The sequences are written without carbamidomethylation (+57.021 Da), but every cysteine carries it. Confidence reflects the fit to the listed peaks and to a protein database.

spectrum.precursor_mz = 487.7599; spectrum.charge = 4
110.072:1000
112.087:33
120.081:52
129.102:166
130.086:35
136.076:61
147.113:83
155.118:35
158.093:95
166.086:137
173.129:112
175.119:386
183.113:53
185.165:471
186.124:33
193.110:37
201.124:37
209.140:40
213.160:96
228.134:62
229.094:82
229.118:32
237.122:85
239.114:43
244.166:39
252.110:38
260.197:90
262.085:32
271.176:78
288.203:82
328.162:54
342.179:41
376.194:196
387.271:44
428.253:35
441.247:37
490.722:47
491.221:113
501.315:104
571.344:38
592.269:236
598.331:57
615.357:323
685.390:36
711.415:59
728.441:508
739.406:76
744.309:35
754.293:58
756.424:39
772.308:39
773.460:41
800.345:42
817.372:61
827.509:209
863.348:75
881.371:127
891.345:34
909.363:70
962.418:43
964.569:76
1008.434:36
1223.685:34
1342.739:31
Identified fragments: 175.119: y1, 288.203: y2, 387.271: y3, 501.315: y4, 615.357: y5, 728.441: y6, 827.509: y7, 964.569: y8, 1223.685: y11, 213.160: b2, 158.093: y1-NH3, 271.176: y2-NH3, 598.331: y5-NH3, 711.415: y6-NH3, 1342.739: y12-H2O, 185.165: a2, 228.134: internal LN, 229.094: internal NN, 239.114: internal HT, 252.110: internal NH, 262.085: internal M(+15.99)N, 328.162: internal NNV, 342.179: internal LNN, 441.247: internal VLNN, 110.072: imm H, 112.087: imm R-NH3
Possible peptides:
  LVM(+15.99)NNHTGTHVLNNVLR - near certain
Chemical formula: C82H138N28O25S | Monoisotopic mass: 1947.0109 Da | Explained intensity: 61% | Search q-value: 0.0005 | Observed mass: 1947.010 Da

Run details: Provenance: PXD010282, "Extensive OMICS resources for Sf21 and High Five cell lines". Species listed for the study: Spodoptera frugiperda and Trichoplusia ni. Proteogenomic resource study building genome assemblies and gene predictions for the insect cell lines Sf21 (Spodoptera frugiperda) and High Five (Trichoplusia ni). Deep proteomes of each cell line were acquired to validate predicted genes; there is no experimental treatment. Recorded for this sample: strain: Sf21; material: cells; extract: tryptic peptides, high pH reversed-phase prefractionated; method: MaxQuant Andromeda peak list, HCD FTMS. The digesting enzyme was trypsin. These are deconvoluted peaks, so an ion of higher charge, the precursor included, can appear at its 1+ m/z.